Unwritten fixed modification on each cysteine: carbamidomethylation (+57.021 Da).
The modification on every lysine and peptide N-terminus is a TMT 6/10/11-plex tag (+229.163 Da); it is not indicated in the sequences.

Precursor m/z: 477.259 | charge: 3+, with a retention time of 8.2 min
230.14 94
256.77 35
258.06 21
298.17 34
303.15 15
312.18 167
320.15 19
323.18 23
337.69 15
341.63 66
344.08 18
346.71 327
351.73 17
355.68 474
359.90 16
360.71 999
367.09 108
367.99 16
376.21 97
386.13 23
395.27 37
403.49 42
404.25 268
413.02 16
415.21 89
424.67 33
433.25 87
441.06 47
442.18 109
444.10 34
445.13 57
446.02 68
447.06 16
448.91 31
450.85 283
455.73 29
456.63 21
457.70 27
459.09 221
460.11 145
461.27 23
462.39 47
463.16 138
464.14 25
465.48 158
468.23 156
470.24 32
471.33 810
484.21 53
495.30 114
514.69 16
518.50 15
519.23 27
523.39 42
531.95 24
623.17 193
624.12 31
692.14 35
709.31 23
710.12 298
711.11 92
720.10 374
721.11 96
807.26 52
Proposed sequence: HQQSPCSK (near certain, 99%)
Modified residues: only the fixed ones | Theoretical neutral mass: 1428.7549 Da | Share of listed intensity explained: 71% | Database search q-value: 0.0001 | Species: Mus musculus | Neutral mass: 1428.755 Da
Labelled peaks:
- 312.18: b3++ or y3++
- 346.71: b4-H2O++
- 355.68: b4++
- 360.71: y4++
- 367.09: b1
- 367.99: b1 iso1
- 376.21: y1
- 404.25: y5++ or b5++
- 445.13: y2-H2O
- 459.09: y6-H2O++
- 463.16: y2
- 464.14: y2 iso1
- 468.23: y6++
- 471.33: precursor-H2O+++
- 484.21: b6++
- 495.30: b2
- 623.17: y3 or b3
- 710.12: b4
- 711.11: b4 iso1
- 720.10: y4
- 721.11: y4 iso1

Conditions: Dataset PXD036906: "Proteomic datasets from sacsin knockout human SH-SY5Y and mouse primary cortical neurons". Organism(s): Mus musculus. Protein digestion was performed with trypsin. Which fragmentation method? CID. Low-resolution MS/MS; allow 0.5 m/z on fragment masses.